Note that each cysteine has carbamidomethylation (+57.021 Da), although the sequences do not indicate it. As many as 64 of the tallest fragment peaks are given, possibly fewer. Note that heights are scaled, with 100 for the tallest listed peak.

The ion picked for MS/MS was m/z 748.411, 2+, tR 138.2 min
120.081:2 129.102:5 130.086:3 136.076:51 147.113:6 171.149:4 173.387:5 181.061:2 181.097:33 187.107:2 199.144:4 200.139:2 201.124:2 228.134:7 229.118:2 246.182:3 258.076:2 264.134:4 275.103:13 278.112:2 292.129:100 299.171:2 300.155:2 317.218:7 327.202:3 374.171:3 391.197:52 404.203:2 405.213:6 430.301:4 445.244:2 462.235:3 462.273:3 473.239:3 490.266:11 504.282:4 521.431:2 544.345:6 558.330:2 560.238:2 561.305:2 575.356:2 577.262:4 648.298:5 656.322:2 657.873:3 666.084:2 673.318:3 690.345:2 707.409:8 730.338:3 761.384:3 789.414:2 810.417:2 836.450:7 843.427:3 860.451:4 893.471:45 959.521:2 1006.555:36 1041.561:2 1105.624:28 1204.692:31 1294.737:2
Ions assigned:
- 147.11: y1 +K
- 246.18: y2 +V
- 317.22: y3 +A
- 430.30: y4 +L
- 544.35: y5 +N
- 707.41: y6 +Y
- 836.45: y7 +E
- 893.47: y8 +G
- 1006.56: y9 +L
- 1105.62: y10 +V
- 1204.69: y11 +V
- 292.13: b2 +YQ
- 391.20: b3 +V
- 490.27: b4 +V
- 789.41: b7 +LGE
- 129.10: y1-H2O
- 130.09: y1-NH3
- 657.87: y12-H2O++
- 275.10: b2-NH3
- 374.17: b3-NH3
- 473.24: b4-NH3
- 264.13: a2
- 462.27: a4
- 171.15: int. VV-CO
- 199.14: int. VV
- 200.14: int. QV-CO
- 228.13: int. QV
- 278.11: int. YN
- 299.17: int. NLA
- 300.16: int. LGE
- 327.20: int. QVV
- 462.24: int. YNLA
- 136.08: immonium Y
Top hit: YQVVLGEYNLAVK (0.99)
Modified residues: none
Theoretical neutral mass: 1494.8082 Da
Explained intensity: 80%
Termini: one end was not made by the enzyme
Order taken from the database: Y1-Q2

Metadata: Label-free metaproteomics of stool microbes from healthy volunteers and ulcerative colitis patients, run in parallel with 16S rRNA sequencing, to find proteins differing between the groups. A subset of samples was also enriched with a biotinylated fluorophosphonate probe to profile active serine hydrolases. Cleaved with trypsin. Fragment spectra were generated by HCD and measured on Orbitrap Fusion.